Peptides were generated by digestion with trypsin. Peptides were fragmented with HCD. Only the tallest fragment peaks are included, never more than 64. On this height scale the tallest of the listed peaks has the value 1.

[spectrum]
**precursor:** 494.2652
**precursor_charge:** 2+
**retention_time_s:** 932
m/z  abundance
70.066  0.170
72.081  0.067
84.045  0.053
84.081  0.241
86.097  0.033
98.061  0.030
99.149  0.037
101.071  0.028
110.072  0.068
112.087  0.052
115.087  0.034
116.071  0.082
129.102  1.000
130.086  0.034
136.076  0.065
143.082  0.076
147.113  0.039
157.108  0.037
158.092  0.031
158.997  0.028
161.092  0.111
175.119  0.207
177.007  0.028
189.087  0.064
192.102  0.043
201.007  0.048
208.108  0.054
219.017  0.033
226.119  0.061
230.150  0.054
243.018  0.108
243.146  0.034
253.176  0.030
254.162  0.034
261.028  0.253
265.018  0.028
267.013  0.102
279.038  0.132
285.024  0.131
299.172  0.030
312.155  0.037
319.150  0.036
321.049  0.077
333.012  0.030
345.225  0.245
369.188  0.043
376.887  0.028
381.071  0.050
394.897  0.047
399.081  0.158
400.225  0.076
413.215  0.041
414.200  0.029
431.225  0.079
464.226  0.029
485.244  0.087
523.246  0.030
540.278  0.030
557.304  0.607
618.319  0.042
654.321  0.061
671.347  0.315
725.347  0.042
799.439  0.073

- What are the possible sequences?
  STKNPDVAR
Estimated confidence: very high

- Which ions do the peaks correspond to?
  m/z 557.304: y5+
m/z 671.347: y6+
m/z 345.225: y3+
m/z 84.081: immonium K-NH3
m/z 175.119: y1+
m/z 70.066: immonium P
m/z 161.092: a2+
m/z 431.225: b4+
m/z 400.225: y7++
m/z 799.439: y7+
m/z 72.081: immonium V
m/z 189.087: b2+
m/z 654.321: y6-NH3+
m/z 112.087: immonium R-NH3
m/z 725.347: b7-NH3+
m/z 413.215: b4-H2O+
m/z 312.155: internal PDV
m/z 157.108: y1-H2O+
m/z 158.092: y1-NH3+
m/z 540.278: y5-NH3+
m/z 299.172: b3-H2O+
m/z 414.200: b4-NH3+

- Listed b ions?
  b2 and b4.